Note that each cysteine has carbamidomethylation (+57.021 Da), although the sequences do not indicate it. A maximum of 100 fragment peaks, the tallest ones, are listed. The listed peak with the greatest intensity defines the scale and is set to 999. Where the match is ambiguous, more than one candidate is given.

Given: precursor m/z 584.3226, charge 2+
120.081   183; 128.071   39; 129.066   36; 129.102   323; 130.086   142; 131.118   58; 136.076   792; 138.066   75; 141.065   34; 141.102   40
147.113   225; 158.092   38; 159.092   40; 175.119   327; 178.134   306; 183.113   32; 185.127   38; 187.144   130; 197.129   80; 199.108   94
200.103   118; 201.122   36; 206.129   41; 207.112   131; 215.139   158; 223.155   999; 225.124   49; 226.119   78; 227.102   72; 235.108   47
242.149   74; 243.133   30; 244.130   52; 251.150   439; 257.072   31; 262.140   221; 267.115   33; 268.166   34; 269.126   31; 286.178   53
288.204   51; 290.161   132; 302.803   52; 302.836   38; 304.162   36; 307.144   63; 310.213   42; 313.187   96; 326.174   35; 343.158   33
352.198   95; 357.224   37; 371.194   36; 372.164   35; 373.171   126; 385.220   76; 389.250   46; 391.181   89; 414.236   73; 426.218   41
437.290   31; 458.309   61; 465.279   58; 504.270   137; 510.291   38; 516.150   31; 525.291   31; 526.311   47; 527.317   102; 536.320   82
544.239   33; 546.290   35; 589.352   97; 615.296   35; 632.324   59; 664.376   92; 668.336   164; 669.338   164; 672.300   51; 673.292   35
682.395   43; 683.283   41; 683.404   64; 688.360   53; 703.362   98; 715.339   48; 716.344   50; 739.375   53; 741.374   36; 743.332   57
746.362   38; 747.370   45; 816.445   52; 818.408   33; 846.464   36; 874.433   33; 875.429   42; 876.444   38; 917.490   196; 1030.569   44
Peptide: HITLAQLEDK
Estimated confidence: 0.99
Close rivals: nothing close
Calculated mass: 1166.6295 Da; Error: +0.9 ppm; Intensity explained: 41%; Bond coverage: 9 of 9; Protein: Membrane protein (PMI2917, B4EZL9); Position in protein: 420-429; Taxon: Proteus mirabilis; Observed mass: 1166.631 Da; Residues whose order the peaks leave open: none
Fragment assignments:
129.102 y_1-H2O
130.086 y_1-NH3
147.113 y_1
223.155 a_2
244.130 y_2-H2O
251.150 b_2
262.140 y_2
268.166 internal-TLA-H2O
286.178 internal-TLA
313.187 internal-LAQ
352.198 b_3
371.194 internal-QLE
373.171 y_3-H2O
391.181 y_3
414.236 internal-TLAQ
437.290 a_4
465.279 b_4
504.270 y_4
536.320 b_5
615.296 y_5-NH3
632.324 y_5
664.376 b_6
703.362 y_6
816.445 y_7
917.490 y_8
1030.569 y_9
Likely also present: REVPADAYYGVHTLR/3 at m/z 582.97, with y_1 175.119, y_2 288.204, b_3 385.220, y_3 389.250, y_4 526.311, b_6 668.336, y_6 682.395, b_7 739.375

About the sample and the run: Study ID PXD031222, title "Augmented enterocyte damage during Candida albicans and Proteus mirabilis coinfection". The study covers Candida albicans and Proteus mirabilis HI4320. Cleaved with trypsin. Tandem mass spectra were obtained on Q Exactive HF.